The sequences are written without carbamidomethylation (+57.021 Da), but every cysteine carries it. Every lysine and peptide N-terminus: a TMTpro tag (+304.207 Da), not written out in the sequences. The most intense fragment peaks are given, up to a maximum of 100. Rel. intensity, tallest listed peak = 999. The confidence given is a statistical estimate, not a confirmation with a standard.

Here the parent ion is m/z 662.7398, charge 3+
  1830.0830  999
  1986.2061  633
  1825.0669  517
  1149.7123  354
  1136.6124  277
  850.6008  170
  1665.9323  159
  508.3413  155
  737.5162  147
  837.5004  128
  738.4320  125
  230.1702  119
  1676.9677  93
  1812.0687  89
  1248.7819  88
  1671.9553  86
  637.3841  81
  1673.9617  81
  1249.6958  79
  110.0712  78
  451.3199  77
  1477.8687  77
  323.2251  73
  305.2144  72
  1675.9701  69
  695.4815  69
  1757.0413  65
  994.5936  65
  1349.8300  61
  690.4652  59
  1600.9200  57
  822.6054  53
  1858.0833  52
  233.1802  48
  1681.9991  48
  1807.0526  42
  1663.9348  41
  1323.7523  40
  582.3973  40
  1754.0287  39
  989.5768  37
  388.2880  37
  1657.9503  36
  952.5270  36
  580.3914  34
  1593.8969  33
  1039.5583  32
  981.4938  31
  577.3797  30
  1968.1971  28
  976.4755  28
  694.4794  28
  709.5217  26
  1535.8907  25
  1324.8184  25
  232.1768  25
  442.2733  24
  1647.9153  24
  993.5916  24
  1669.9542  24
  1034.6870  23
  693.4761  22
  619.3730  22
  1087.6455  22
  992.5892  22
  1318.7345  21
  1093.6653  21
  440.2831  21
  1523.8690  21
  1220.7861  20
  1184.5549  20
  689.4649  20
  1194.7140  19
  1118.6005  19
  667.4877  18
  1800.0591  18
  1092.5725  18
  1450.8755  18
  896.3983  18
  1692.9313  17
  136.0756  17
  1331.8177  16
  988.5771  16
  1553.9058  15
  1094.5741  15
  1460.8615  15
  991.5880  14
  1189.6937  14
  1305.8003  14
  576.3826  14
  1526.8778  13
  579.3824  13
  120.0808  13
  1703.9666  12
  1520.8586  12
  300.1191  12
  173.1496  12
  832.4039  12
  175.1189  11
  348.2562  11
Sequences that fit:
1. KLPSDVTEGK (0.99)
Elemental formula: C70[13C]21H155N15[15N]6O26; Precursor error: -0.2 ppm; Explained intensity: 40%; Protein: RNA binding motif protein 28 (Rbm28, D4A5K7); Organism: Rattus norvegicus; Neutral mass: 1985.198 Da; Order taken from the database: none
Fragment matches: int. PSD = 300.1191, tag ion = 305.2144, y1 = 451.3199, y2 = 508.3413, y3-H2O = 619.3730, y3 = 637.3841, a1 = 709.5217, b1 = 737.5162, y4 = 738.4320, a2 = 822.6054, y5 = 837.5004, b2 = 850.6008, y6 = 952.5270, b4 = 1034.6870, y7 = 1039.5583, y8-H2O = 1118.6005, y8 = 1136.6124, b5 = 1149.7123, a6 = 1220.7861, b6 = 1248.7819, y9 = 1249.6958, b7-H2O = 1331.8177, b7 = 1349.8300, b8-H2O = 1460.8615, b9 = 1535.8907, precursor = 1986.2061

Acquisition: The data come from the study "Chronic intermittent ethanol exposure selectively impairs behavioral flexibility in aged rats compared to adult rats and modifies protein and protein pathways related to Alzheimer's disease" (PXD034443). Organism of origin: Rattus norvegicus. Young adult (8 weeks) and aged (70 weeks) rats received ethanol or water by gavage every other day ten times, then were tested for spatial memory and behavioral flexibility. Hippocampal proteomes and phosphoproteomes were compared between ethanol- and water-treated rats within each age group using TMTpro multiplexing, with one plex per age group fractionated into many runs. Proteolysis: trypsin. Data were collected on Q Exactive HF.